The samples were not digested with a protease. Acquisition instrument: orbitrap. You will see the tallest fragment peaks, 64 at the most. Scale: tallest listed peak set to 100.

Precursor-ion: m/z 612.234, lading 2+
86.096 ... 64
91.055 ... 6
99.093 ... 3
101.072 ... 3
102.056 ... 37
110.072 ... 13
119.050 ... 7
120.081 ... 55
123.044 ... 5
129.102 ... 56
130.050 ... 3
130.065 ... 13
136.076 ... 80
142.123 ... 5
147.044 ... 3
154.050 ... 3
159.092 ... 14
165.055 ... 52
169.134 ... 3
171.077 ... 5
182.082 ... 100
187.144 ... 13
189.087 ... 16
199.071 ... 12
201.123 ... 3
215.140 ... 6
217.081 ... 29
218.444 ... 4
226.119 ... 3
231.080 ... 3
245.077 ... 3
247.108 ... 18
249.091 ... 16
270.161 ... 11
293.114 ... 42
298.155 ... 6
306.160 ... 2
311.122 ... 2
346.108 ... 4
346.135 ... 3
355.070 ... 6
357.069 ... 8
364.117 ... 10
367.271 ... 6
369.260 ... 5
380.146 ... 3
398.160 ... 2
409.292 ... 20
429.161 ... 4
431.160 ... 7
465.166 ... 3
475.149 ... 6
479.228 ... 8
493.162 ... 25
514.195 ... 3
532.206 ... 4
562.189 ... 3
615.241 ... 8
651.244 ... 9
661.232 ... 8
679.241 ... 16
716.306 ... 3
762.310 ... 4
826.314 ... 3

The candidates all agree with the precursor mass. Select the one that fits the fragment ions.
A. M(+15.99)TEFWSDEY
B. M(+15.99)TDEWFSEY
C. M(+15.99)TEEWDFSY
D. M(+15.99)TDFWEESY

The peptide is M(+15.99)TDEWFSEY (B).

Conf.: confident, 99%
Peak labels: imm E at 102.06, imm F at 120.08, imm Y at 136.08, imm W at 159.09, y1 at 182.08, internal-TD-28 at 189.09, internal-TD-18 at 199.07, internal-TD at 217.08, b2-18 at 231.08, internal-DE at 245.08, b2 at 249.09, y2-18 at 293.11, y2 at 311.12, b3-18 at 346.11, b3 at 364.12, y3-18 at 380.15, y3 at 398.16, b4-64 at 429.16, internal-DEW at 431.16, a4 at 465.17, b4-18 at 475.15, b4 at 493.16, internal-TDEW at 532.21, b5-64 at 615.24, a5 at 651.24, b5-18 at 661.23, b5 at 679.24, b6-64 at 762.31, b6 at 826.31